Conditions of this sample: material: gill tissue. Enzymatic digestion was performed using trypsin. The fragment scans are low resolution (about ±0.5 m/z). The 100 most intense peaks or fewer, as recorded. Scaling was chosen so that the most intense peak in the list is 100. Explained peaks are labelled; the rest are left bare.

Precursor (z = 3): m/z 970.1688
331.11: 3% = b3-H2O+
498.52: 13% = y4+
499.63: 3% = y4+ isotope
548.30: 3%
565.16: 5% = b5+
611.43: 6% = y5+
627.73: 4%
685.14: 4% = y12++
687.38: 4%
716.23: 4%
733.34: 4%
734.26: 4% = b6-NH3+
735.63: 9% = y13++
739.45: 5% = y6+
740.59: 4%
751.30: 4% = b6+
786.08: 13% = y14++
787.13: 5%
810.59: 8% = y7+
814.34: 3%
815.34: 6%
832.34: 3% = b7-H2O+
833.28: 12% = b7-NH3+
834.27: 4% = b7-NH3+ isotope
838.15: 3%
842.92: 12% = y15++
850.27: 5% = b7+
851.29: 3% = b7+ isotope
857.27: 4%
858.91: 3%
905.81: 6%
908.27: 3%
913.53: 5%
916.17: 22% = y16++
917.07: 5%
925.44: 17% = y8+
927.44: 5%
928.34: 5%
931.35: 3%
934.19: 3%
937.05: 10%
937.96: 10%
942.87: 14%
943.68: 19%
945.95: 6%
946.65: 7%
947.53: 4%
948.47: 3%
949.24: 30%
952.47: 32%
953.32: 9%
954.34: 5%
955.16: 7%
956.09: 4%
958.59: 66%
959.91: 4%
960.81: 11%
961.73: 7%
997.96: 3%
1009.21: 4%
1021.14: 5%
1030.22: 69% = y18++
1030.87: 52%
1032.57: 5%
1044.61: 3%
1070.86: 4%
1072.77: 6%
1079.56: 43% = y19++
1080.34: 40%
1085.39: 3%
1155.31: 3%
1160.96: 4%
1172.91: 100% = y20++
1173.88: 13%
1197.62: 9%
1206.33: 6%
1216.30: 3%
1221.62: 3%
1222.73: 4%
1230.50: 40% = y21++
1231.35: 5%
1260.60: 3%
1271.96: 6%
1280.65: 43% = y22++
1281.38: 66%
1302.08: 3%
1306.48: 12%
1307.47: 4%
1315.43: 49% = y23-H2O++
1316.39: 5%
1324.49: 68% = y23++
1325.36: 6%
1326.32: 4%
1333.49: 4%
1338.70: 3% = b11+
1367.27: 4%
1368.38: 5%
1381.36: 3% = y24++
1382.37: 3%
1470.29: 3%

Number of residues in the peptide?
Number of residues: 25.

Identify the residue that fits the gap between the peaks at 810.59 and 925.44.
Here the gap is 114.85, a match for aspartate (D) with its residue mass of 115.03.

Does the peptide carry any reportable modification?
Yes. Reportable: oxidation on M1.

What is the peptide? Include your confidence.
M(+15.99)NSTDWVLDFLTTDSLKDAQLPIIR, almost certain, 99%